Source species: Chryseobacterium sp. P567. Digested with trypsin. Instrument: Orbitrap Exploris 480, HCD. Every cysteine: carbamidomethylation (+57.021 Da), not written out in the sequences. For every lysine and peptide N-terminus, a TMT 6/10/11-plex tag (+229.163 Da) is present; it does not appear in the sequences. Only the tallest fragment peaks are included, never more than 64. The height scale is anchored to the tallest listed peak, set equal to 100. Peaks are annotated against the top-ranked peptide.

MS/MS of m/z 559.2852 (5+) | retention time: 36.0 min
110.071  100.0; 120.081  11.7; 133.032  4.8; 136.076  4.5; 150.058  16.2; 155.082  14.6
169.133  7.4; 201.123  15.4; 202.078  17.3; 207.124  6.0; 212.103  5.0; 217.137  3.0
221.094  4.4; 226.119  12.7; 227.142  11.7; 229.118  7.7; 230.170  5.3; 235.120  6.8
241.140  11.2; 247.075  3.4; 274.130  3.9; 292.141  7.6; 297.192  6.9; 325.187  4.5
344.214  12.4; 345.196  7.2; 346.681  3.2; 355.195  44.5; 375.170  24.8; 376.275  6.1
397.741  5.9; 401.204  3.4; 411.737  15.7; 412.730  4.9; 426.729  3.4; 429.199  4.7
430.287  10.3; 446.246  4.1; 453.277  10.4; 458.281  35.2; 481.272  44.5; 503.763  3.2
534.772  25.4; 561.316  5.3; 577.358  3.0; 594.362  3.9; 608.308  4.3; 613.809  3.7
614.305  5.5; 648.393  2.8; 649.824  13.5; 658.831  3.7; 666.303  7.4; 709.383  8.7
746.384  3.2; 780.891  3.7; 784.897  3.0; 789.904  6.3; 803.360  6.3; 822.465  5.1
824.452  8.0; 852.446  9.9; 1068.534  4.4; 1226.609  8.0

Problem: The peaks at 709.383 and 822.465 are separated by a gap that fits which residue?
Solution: The residue mass of leucine or isoleucine (L/I) is 113.084, which matches the gap of 113.082.

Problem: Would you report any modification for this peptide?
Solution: No, none to report.

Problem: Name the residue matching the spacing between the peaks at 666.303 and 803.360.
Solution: The peaks are 137.057 apart, matching histidine (H) with residue mass 137.059.

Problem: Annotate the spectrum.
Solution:
- 150.058: y1
- 221.094: y2
- 375.170: y4
- 666.303: y7
- 803.360: y8
- 1226.609: y13
- 613.809: y13^2+
- 344.214: b1
- 481.272: b2
- 241.140: b2^2+
- 594.362: b3
- 709.383: b4
- 355.195: b4^2+
- 822.465: b5
- 411.737: b5^2+
- 1068.534: b7
- 534.772: b7^2+
- 608.308: b8^2+
- 658.831: b9^2+
- 346.681: b4-NH3^2+
- 649.824: b9-H2O^2+
- 453.277: a2
- 155.082: internal PG
- 201.123: internal ID-CO
- 207.124: internal HP-CO
- 212.103: internal PGG
- 226.119: internal PGA
- 229.118: internal ID
- 235.120: internal HP
- 247.075: internal MD
- 292.141: internal HPG
- 325.187: internal PGGI
- 429.199: internal HGPH
- 561.316: internal PGGIVH
- 110.071: imm(H)
- 120.081: imm(F)
- 230.170: intact tag

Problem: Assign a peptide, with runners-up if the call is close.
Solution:
* NHIDLMDFTLHPGGIVHGPHPGAM (99%)

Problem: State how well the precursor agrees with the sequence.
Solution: Compared with the calculated m/z (559.2851), the error amounts to +0.2 ppm.

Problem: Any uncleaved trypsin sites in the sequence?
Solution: No missed cleavages.

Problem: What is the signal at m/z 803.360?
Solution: The peak at m/z 803.360 is the ion y8, which here means the last 8 residues (HGPHPGAM), charge 1+.

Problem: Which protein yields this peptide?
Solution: Homogentisate 1,2-dioxygenase (AOB46_15965, A0A0N0ZU84, Chryseobacterium indologenes), residues 318 to 341; number of other genes with the same peptide: 5.